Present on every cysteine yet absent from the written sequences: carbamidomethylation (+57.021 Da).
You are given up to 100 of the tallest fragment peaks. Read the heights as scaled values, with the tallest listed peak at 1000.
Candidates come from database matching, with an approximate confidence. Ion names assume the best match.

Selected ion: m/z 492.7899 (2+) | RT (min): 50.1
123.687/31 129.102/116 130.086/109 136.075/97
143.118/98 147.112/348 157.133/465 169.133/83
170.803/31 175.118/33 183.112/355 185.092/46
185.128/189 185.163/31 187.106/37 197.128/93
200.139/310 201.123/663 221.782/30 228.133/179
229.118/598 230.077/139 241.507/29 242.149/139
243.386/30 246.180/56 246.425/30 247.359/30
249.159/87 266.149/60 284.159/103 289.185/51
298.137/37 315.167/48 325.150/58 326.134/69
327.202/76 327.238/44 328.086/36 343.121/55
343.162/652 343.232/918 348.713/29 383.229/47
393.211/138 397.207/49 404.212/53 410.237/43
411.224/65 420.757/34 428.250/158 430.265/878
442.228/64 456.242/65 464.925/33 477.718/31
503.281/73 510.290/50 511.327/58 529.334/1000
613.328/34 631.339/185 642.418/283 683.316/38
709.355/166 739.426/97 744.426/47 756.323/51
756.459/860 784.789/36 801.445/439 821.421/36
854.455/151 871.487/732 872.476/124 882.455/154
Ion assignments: 129.102 y1-H2O, 130.086 y1-NH3, 147.112 y1, 169.133 PV-CO internal, 185.092 SP internal, 187.106 VS internal, 197.128 PV internal, 200.139 NI-CO internal, 201.123 a2, 228.133 NI internal, 229.118 b2, 230.077 DN internal, 246.180 y2, 266.149 VSP-H2O internal, 284.159 VSP internal, 315.167 a3, 325.150 b3-H2O, 326.134 b3-NH3, 327.202 NIV internal, 343.162 b3, 343.232 y3, 383.229 VSPV internal, 428.250 a4, 430.265 y4, 442.228 DNIV internal, 456.242 b4, 511.327 y5-H2O, 529.334 y5, 642.418 y6, 739.426 y7-NH3, 756.459 y7, 854.455 y8-NH3, 871.487 y8
Best hit: LDNIVSPVK - 99%
Modifications: none
Error: +0.1 ppm
Cleavages seen: 8 of 8
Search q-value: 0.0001
Source protein: Uncharacterized protein (AXG93_509s1020, A0A679DY22)
Residues: 159-167
Organism: Marchantia polymorpha
Precursor neutral mass: 983.565 Da
Stretches of unproven order: none

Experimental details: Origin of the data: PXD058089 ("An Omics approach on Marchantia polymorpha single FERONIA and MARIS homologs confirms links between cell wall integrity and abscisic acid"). This one is from Marchantia polymorpha. Sample details: run type: fraction series; material: thallus with rhizoids; pooled conditions: Tak-1, Tak-2, Mpfer-1, Mpmri-1; extract: strong cation exchange fractionation; fraction: SCX fraction 5. Peptides were generated by digestion with trypsin. Tandem mass spectra were obtained on Q Exactive Plus by means of HCD fragmentation.